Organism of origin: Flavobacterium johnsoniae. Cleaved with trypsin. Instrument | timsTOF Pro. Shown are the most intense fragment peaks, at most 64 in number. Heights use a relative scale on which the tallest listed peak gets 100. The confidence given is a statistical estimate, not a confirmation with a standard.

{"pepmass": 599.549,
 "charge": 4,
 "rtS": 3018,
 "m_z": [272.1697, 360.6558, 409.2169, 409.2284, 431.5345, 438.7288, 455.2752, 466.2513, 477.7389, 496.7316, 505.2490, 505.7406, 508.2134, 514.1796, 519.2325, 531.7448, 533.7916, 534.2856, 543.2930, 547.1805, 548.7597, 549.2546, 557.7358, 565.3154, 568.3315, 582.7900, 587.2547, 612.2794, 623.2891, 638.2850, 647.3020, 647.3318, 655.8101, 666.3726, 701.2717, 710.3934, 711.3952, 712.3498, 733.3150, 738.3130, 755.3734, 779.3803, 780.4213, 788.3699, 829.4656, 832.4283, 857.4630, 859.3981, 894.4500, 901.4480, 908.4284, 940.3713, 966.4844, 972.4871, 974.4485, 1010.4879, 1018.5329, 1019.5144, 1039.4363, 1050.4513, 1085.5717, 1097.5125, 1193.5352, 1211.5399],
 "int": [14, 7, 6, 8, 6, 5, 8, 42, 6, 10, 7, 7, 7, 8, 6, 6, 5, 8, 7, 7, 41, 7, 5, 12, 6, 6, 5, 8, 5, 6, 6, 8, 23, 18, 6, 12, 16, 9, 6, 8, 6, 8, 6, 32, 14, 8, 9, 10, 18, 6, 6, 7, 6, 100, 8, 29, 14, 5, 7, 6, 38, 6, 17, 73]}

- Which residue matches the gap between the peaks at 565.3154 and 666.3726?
  The spacing comes out at 101.0572. That corresponds to threonine (T), residue mass 101.0477.

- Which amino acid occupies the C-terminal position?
  Arginine, written R.

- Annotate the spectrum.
  272.1697,y2
409.2284,y3
466.2513,y4
565.3154,y5
666.3726,y6
780.4213,y7
894.4500,y9
505.2490,y10^2
548.7597,y11^2
1211.5399,y12
655.8101,y13^2
712.3498,y14^2
455.2752,b4
710.3934,b7
857.4630,b8
972.4871,b9
1085.5717,b10
543.2930,b10^2
438.7288,y9-H2O^2
496.7316,y10-NH3^2
1193.5352,y12-H2O
647.3020,y13-NH3^2
1097.5125,y21-NH3^2
477.7389,b9-H2O^2
534.2856,b10-H2O^2
829.4656,a8

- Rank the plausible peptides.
  LANRPSAFDLVDSN[Deamidated]GGNTVGHPR (prob. 0.98)

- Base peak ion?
  The ion b9 gives the peak at m/z 972.4871; it corresponds to the first 9 residues (LANRPSAFD), charge 1+.

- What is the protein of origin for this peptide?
  TonB-linked outer membrane protein, SusC/RagA family (SAMN05444388_11091, A0A1M5SQC9), residues 991 to 1013.